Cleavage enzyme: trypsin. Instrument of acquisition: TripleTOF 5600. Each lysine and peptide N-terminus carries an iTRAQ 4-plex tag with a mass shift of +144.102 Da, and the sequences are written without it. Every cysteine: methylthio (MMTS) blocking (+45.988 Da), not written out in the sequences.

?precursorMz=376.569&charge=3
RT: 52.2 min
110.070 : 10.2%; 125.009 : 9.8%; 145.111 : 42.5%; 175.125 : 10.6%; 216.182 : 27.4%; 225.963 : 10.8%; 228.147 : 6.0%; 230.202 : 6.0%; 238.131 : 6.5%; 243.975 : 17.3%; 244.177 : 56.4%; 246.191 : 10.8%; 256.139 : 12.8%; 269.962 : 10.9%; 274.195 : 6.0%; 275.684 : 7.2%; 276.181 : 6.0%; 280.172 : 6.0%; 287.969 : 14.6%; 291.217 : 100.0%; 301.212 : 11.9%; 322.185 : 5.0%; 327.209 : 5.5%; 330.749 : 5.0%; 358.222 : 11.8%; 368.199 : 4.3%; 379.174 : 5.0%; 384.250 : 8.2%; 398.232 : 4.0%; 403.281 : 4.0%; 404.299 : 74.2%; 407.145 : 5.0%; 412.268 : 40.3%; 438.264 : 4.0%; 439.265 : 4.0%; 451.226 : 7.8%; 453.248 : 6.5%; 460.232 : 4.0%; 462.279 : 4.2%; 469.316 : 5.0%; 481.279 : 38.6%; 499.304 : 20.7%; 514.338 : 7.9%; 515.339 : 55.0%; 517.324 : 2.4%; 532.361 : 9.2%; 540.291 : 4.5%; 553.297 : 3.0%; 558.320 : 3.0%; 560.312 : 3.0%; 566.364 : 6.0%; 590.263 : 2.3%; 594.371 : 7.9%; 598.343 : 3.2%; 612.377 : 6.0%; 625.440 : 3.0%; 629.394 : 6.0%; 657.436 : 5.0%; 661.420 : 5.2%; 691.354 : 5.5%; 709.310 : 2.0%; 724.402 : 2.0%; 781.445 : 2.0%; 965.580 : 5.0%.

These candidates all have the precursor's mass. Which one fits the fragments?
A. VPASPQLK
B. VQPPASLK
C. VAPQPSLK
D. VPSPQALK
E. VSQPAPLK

A, i.e. VPASPQLK.

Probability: 99%
Peak labels:
ion	m/z
y1	291.217
y2	404.299
b1	244.177
y3-NH3	515.339
cleaved tag	145.111
b3	412.268
a1	216.182
b4	499.304
y3	532.361
y4-NH3	612.377
b6	724.402